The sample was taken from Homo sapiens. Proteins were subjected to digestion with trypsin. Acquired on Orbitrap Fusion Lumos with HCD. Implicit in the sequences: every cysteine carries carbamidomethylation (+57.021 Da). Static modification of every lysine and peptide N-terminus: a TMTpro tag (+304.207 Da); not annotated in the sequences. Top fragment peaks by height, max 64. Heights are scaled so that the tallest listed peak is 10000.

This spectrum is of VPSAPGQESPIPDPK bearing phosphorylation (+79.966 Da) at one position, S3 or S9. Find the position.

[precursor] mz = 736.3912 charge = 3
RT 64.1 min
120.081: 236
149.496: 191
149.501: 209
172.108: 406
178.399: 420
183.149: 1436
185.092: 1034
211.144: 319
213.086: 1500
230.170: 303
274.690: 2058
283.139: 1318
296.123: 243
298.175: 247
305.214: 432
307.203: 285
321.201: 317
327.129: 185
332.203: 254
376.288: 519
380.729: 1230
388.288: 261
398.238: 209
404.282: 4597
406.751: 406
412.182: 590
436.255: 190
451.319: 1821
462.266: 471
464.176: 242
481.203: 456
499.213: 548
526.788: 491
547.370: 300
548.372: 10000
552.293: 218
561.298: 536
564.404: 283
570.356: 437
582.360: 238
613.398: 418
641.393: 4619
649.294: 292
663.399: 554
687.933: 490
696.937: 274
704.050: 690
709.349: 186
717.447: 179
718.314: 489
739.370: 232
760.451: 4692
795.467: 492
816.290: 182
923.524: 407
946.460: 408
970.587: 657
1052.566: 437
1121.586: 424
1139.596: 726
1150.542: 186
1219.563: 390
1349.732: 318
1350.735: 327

Modification at S3 explains b4 at 739.370 and b8 at 1150.542; modification at S9 does not. The modification is located at S3, i.e. VPS(ph)APGQESPIPDPK.

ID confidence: 99%
What each peak is: int. PI-CO at 183.149, int. SP at 185.092, int. PI at 211.144, int. PD at 213.086, y2^2 at 274.690, int. PGQ at 283.139, int. SPI at 298.175, tag ion at 305.214, y3^2 at 332.203, a1 at 376.288, y4^2 at 380.729, b1 at 404.282, int. PGQE at 412.182, y1 at 451.319, int. PGQES at 499.213, y2 at 548.372, b3-H3PO4 at 570.356, b4-H3PO4 at 641.393, y3 at 663.399, b4 at 739.370, y4 at 760.451, b6-H3PO4 at 795.467, b7-H3PO4 at 923.524, y6 at 970.587, b8-H3PO4 at 1052.566, b9-H3PO4 at 1139.596, b8 at 1150.542, b9-H2O at 1219.563, b11-H3PO4 at 1349.732, b11-H3PO4 M+1 at 1350.735